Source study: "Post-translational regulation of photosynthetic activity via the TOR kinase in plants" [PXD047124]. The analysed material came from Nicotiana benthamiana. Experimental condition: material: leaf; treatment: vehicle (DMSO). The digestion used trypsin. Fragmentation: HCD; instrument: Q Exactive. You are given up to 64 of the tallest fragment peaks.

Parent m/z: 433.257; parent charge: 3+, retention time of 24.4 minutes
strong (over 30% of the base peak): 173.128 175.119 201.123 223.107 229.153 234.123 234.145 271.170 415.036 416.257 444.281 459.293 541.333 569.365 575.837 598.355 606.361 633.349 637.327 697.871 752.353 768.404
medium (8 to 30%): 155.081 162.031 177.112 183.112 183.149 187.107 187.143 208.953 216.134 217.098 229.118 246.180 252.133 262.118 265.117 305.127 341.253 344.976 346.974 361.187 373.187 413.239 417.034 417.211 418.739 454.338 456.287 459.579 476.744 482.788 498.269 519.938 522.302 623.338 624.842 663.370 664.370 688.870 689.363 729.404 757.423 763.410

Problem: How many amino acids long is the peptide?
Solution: Length: 12 residues.

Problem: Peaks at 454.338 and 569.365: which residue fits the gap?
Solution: Observed difference: 115.027. Matching residue: aspartate (D). Residue mass: 115.027.

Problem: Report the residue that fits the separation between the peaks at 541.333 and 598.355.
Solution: Gap 57.022: glycine (G), residue mass 57.021.

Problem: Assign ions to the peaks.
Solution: 569.365 (b5) | 541.333 (y5) | 598.355 (y6) | 444.281 (y4) | 234.145 (y2) | 271.170 (y5++) | 252.133 (int(GPP)) | 418.739 (b8-H2O++) | 757.423 (b7) | 454.338 (b4) | 216.134 (y2-H2O) | 341.253 (b3)

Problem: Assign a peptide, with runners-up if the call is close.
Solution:
1. KVLLDMGPPISK: secure

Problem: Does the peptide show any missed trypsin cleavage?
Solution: The enzyme failed to cut after K1, giving a count of 1.